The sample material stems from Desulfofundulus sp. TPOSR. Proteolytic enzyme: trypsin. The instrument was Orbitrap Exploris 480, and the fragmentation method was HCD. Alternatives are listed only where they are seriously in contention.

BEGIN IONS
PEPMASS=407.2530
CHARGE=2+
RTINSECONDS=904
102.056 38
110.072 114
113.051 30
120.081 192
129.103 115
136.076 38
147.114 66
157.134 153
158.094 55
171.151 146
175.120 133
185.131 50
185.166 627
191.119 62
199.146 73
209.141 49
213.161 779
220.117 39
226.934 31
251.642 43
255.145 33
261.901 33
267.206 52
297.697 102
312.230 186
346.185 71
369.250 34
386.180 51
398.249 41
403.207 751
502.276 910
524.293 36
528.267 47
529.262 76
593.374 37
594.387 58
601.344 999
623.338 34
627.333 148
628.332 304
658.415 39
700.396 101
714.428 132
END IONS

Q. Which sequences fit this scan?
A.
* VLVVGGGGR, 0.99

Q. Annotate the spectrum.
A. y1-NH3 at 158.094, internal VV-CO at 171.151, y1 at 175.120, a2 at 185.166, internal VV at 199.146, b2 at 213.161, y6^2 at 251.642, b3 at 312.230, y4 at 346.185, internal LVVG at 369.250, y5-NH3 at 386.180, p-H2O^2 at 398.249, y5 at 403.207, y6 at 502.276, y7 at 601.344, y8 at 714.428

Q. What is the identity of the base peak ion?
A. m/z 601.344, ion y7, the last 7 residues (VVGGGGR), charge 1+.

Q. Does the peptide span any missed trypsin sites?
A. No.

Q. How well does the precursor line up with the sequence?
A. Compared with the calculated m/z (407.2507), the error amounts to +5.7 ppm.

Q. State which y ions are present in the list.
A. y1, y4, y5, y6, y7 and y8.